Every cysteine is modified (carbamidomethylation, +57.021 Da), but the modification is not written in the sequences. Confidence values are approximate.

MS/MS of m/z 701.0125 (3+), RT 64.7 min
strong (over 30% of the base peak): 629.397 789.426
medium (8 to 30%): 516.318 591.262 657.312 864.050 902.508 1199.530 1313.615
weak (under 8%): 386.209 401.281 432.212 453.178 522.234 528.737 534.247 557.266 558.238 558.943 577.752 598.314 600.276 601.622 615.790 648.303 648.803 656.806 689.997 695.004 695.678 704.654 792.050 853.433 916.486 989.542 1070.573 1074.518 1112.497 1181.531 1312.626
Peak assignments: b11-H2O^2+ (591.262), b11^2+ (600.276), b12^2+ (656.806), parent-H2O^3+ (695.004), y7 (789.426), y8 (902.508), y9 (989.542), b10 (1112.497), b11-H2O (1181.531), b11 (1199.530), b12 (1312.626)
Peptide: LAHCDLGAHHSLLVGQLME
Confidence: 45%
Measured neutral mass: 2100.016 Da

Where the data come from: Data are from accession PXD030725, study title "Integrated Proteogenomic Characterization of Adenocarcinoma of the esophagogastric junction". The sample was taken from Homo sapiens. Sample conditions: material: esophagogastric junction tissue. Proteins were cut into peptides with trypsin. The experiment used autoflex as its mass spectrometer.